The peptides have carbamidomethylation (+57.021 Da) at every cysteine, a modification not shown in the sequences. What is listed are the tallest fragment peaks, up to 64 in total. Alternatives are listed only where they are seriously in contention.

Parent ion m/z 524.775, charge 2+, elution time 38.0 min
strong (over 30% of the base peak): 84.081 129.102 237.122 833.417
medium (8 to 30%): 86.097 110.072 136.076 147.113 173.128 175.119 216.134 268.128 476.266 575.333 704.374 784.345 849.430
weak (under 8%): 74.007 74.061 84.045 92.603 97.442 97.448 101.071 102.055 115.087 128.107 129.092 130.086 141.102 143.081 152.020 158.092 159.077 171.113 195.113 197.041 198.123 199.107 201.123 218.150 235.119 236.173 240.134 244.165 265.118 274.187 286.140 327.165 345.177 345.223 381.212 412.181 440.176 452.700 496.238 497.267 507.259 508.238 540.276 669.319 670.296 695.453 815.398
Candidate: SKEEVMAVR [0.99]
Modifications: none | Theoretical neutral mass: 1047.5383 Da | Matched intensity: 35% | Organism: Mus musculus | Observed mass: 1047.535 Da | Stretches of unproven order: S1-K2
Assignments: 175.119 y1+; 274.187 y2+; 345.223 y3+; 476.266 y4+; 575.333 y5+; 704.374 y6+; 833.417 y7+; 216.134 b2+; 345.177 b3+; 158.092 y1-NH3+; 198.123 b2-H2O+; 199.107 b2-NH3+; 327.165 b3-H2O+; 84.045 Imm-E-H2O; 84.081 Imm-K-NH3; 102.055 Imm-E

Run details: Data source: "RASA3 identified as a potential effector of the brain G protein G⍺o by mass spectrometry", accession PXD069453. This one is from Mus musculus. Experimental condition: material: whole brain lysate immunoprecipitate; treatment: anti-Gαo IP, GDP; dose: 100 µM nucleotide; extract: gel plug in-gel tryptic digest. Proteins were subjected to digestion with trypsin. Fragmentation by HCD; spectra measured on Q Exactive Plus.